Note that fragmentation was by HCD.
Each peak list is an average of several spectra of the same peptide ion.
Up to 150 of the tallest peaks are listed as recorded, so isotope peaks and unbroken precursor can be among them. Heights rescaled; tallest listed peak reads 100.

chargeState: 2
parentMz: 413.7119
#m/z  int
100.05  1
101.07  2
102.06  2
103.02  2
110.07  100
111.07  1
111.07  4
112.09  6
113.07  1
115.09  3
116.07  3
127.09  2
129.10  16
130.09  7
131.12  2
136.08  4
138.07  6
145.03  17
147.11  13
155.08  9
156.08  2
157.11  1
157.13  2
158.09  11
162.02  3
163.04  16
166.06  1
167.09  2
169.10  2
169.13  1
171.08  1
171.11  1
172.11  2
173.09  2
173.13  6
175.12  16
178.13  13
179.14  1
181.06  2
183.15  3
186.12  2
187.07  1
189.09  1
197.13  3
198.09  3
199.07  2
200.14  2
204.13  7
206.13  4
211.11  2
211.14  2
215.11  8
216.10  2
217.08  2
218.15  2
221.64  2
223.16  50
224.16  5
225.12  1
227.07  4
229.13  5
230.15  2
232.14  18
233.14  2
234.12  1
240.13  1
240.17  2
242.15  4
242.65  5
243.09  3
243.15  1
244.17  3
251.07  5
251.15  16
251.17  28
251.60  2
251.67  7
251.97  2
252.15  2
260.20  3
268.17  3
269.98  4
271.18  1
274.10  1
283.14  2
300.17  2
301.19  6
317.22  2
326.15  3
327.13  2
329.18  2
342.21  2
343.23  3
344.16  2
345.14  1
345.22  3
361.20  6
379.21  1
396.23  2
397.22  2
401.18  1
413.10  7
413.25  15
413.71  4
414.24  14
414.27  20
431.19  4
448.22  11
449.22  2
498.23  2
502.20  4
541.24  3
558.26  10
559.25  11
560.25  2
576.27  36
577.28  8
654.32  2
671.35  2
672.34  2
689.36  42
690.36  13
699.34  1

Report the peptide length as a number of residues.
It contains 7 residues.

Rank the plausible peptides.
HLQSEGR
Confidence: 0.99

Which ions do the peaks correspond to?
- 110.07: immonium H
- 223.16: a_2
- 689.36: y_6
- 576.27: y_5
- 232.14: y_2
- 175.12: y_1
- 251.15: b_2
- 690.36: y_6 iso1
- 448.22: y_4
- 559.25: y_5-NH3
- 158.09: y_1-NH3
- 558.26: y_5-H2O
- 577.28: y_5 iso1
- 215.11: y_2-NH3
- 361.20: b_3-H2O
- 112.09: immonium R-NH3
- 224.16: a_2 iso1
- 242.15: int(LQ)
- 111.07: immonium H iso1
- 413.71: p++
- 431.19: y_4-NH3
- 560.25: y_5-NH3 iso1
- 449.22: y_4 iso1
- 216.10: y_4-NH3++
- 102.06: immonium E
- 344.16: y_3-NH3
- 672.34: y_6-NH3
- 199.07: int(SE-H2O)
- 327.13: int(QSE-H2O)
- 671.35: y_6-H2O
- 217.08: int(SE)
- 329.18: int(LQS)
- 233.14: y_2 iso1
- 101.07: immonium Q
- 243.15: int(LQ) iso1
- 157.11: y_1-H2O
- 187.07: int(EG)
- 345.14: int(QSE)
- 274.10: int(SEG)
- 379.21: b_3
- 189.09: int(SE-CO)

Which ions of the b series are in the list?
b2 and b3.

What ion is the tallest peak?
The ion observed at m/z 110.07 is immonium H. It represents the immonium ion of histidine.

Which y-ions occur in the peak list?
y1, y2, y4, y5 and y6.

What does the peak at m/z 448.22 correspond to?
Peak at m/z 448.22, assigned y_4: the last 4 residues (SEGR), charge 1+.